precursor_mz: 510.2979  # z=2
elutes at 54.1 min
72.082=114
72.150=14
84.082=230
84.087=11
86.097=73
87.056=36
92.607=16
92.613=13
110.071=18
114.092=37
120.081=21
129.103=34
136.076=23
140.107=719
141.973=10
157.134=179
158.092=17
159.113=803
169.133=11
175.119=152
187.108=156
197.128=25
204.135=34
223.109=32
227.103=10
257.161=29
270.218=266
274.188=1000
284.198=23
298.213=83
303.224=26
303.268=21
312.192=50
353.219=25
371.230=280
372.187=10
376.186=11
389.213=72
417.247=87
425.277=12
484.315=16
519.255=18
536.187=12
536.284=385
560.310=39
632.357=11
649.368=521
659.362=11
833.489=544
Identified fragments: y1 +R at 175.119 | y2 +V at 274.188 | y3 +D at 389.213 | y4 +F at 536.284 | y5 +I at 649.368 | y6 +K(prop) at 833.489 | y6^2+ at 417.247 | b2 +SV at 187.108 | b3 +K(prop) at 371.230 | b4 +I at 484.315 | y1-17 at 158.092 | y2-17 at 257.161 | y3-17 at 372.187 | y4-17 at 519.255 | b3-18 at 353.219 | a2 at 159.113 | K(prop)I-28 internal at 270.218 | VK(prop) internal at 284.198 | K(prop)I internal at 298.213 | IFD internal at 376.186 | K(prop)IFD internal at 560.310 | imm. V at 72.082 | imm. L/I at 86.097 | imm. F at 120.081
Candidate: SVK(prop)IFDVR
Match confidence: fairly high, 90%
Modified residues: propionylation on K3
Elemental formula: C47H78N12O13
Matched intensity: 75%
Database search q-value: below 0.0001
Species: Homo sapiens

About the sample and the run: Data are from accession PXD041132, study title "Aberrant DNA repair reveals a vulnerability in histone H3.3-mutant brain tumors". Organism(s): Homo sapiens. Recorded for this sample: strain: U2OS; material: cells (histone gel bands from total extract). Digested with trypsin. Instrument and fragmentation method: Q Exactive HF, HCD.